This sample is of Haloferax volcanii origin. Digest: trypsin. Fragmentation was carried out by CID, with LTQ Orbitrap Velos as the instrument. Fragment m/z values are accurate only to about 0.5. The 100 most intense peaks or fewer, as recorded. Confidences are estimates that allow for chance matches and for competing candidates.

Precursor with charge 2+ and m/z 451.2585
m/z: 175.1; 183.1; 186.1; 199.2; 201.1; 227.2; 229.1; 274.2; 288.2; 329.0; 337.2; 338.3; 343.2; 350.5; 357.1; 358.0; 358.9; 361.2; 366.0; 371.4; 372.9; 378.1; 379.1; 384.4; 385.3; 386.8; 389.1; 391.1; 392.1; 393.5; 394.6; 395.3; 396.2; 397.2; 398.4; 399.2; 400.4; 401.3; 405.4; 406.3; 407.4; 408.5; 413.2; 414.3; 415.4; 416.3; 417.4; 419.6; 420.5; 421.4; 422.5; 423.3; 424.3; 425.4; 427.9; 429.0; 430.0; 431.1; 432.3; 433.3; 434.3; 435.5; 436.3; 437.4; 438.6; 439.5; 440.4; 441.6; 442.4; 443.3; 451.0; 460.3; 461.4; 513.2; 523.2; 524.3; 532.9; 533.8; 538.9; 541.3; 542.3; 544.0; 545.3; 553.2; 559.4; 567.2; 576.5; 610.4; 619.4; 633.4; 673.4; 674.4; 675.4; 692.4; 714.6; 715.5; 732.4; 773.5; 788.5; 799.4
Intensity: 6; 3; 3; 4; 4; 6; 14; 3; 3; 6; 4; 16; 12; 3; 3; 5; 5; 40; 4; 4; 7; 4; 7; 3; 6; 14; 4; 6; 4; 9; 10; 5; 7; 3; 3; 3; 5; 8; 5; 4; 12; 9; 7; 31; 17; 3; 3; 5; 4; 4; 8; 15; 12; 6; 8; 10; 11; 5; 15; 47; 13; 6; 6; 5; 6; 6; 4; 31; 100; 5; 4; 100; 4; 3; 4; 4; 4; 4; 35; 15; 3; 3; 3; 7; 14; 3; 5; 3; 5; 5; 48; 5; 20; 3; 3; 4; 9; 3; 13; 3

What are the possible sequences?
IDNVVSVR [99%]

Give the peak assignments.
460.3: y4
442.4: precursor-18(2+)
673.4: y6
361.2: y3
541.3: b5
559.4: y5
229.1: b2
788.5: y7
343.2: b3
175.1: y1
674.4: y6+i
461.4: y4+i
524.3: b5-17
201.1: a2
274.2: y2

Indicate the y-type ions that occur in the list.
y1, y2, y3, y4, y5, y6 and y7.

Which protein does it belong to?
Methyltransferase domain-containing protein (FQA18_15600, A0A558G7L6), residues 82 to 89 (shared; other genes: 2).

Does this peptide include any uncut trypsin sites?
None were missed.